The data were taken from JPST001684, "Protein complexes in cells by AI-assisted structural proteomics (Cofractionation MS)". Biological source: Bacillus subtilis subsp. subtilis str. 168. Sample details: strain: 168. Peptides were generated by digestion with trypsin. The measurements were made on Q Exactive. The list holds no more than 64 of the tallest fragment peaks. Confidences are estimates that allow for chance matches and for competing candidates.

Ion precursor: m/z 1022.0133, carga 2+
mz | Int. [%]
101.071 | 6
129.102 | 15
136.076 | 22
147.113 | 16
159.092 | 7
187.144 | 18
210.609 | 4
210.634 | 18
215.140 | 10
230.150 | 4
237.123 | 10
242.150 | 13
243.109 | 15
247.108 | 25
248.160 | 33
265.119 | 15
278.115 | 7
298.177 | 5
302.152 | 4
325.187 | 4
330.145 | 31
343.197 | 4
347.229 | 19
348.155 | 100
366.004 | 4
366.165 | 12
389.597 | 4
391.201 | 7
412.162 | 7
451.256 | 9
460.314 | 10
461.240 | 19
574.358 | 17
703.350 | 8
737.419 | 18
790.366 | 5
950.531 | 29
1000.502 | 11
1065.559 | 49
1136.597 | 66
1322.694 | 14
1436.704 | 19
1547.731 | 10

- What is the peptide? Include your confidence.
  YTTIQNWAN(deam)NVYNLVTK [95%]

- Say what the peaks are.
  147.11 -> y1; 248.16 -> y2; 347.23 -> y3; 460.31 -> y4; 574.36 -> y5; 737.42 -> y6; 950.53 -> y8; 1065.56 -> y9; 1136.60 -> y10; 1436.70 -> y12; 265.12 -> b2; 366.17 -> b3; 129.10 -> y1-18; 230.15 -> y2-18; 247.11 -> b2-18; 348.16 -> b3-18; 461.24 -> b4-18; 703.35 -> b6-18; 237.12 -> a2; 187.14 -> int(TI-28); 215.14 -> int(TI); 242.15 -> int(IQ); 243.11 -> int(QN); 278.12 -> int(YN); 325.19 -> int(TIQ-18); 343.20 -> int(TIQ); 391.20 -> int(YNL); 101.07 -> immonium Q; 136.08 -> immonium Y; 159.09 -> immonium W